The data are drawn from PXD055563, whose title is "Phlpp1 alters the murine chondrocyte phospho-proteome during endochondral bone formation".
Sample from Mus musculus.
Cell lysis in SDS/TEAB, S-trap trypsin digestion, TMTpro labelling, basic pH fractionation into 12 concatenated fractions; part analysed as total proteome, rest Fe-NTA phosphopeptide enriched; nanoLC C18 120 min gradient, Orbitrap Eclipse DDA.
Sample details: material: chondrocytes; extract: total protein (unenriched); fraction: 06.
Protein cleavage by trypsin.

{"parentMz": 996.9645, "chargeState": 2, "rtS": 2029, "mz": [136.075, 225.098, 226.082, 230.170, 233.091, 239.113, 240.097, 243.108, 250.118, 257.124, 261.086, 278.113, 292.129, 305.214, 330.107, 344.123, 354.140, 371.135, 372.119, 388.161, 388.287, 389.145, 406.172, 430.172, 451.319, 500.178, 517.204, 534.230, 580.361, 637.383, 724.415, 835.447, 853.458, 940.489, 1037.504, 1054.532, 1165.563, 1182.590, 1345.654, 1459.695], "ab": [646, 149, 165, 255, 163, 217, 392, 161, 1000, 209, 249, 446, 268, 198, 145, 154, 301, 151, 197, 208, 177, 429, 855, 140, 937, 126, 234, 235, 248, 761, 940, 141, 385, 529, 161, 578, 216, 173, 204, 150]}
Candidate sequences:
1. NYQQNYQNSESGEK(tmtpro) - very high, 99%
Modified residues: a TMTpro tag on K14
Error: -0.1 ppm
Intensity explained: 79%
Protein match: Y-box-binding protein 1 (Ybx1, P62960)
Stretches of unproven order: N1-Y2
Fragment matches:
imm(Y): 136.075
internal-QN: 243.108
a2+: 250.118
internal-QQ: 257.124
b2-NH3+: 261.086
b2+: 278.113
internal-YQ: 292.129
cleaved tag: 305.214
b3-H2O+: 388.161
b3-NH3+: 389.145
b3+: 406.172
y1+: 451.319
b4-NH3+: 517.204
b4+: 534.230
y2+: 580.361
y3+: 637.383
y4+: 724.415
y5-H2O+: 835.447
y5+: 853.458
y6+: 940.489
y7-NH3+: 1037.504
y7+: 1054.532
y8-NH3+: 1165.563
y8+: 1182.590
y9+: 1345.654
y10+: 1459.695